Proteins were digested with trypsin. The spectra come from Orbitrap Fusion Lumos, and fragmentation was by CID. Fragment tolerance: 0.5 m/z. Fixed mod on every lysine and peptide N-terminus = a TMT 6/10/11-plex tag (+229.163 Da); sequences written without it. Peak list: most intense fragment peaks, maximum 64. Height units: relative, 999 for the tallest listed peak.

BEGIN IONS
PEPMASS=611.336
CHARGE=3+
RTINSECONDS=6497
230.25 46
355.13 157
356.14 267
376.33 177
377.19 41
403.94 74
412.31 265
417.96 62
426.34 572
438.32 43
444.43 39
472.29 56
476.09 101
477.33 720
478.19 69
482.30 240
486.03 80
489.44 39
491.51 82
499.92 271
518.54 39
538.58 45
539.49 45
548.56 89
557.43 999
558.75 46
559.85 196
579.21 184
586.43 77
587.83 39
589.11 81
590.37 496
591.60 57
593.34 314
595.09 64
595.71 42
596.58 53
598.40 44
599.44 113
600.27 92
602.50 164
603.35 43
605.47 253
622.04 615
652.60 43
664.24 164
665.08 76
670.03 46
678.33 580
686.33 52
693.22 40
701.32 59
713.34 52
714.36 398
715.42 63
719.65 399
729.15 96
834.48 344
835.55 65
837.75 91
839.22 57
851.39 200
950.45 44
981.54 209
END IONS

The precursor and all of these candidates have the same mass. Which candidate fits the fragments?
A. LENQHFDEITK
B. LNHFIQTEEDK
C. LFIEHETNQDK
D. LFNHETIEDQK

Option A.

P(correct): 0.99
Marked peaks:
ion	m/z
y(1)	376.33
y(1)+i	377.19
b(5)(2+)	426.34
b(2)	472.29
y(2)	477.33
y(2)+i	478.19
y(6)-18(2+)	482.30
b(6)(2+)	499.92
b(7)(2+)	557.43
y(7)(2+)	559.85
b(3)	586.43
y(3)	590.37
precursor-18(3+)	605.47
b(8)(2+)	622.04
b(9)(2+)	678.33
b(4)	714.36
b(4)+i	715.42
b(10)(2+)	729.15
y(5)	834.48
y(5)+i	835.55
b(5)	851.39
y(6)	981.54